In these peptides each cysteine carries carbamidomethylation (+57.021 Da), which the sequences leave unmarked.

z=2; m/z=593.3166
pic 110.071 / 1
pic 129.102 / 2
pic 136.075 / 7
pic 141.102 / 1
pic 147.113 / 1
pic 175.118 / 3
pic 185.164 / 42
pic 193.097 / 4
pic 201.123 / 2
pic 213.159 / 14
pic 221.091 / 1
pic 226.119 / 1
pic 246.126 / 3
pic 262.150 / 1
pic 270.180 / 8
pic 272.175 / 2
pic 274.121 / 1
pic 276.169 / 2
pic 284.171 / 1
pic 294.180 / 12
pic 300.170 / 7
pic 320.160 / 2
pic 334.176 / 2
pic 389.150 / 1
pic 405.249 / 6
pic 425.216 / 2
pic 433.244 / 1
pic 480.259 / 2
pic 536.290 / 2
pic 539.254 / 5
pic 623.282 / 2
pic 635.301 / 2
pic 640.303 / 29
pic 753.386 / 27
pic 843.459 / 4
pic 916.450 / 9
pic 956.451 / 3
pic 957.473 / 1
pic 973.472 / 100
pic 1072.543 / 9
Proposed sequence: LVGYITNYSR
P(correct): 99%
Chemical formula: C54H84N14O16
Theoretical neutral mass: 1184.6190 Da
Share of listed intensity explained: 84%
Bond coverage: 9 of 9
Measured neutral mass: 1184.619 Da
Residues the ladder does not order: none
Peak annotations: 175.12 y1, 262.15 y2, 425.22 y3, 539.25 y4, 640.30 y5, 753.39 y6, 916.45 y7, 973.47 y8, 1072.54 y9, 213.16 b2, 270.18 b3, 433.24 b4, 623.28 y5-NH3, 956.45 y8-NH3, 185.16 a2, 405.25 a4, 193.10 GY-CO internal, 221.09 GY internal, 320.16 VGY internal, 334.18 GYI internal, 136.08 immonium Y

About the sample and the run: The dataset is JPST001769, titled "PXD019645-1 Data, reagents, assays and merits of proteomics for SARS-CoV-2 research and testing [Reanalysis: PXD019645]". Proteins were digested with trypsin. Acquisition was done on Orbitrap Fusion Lumos.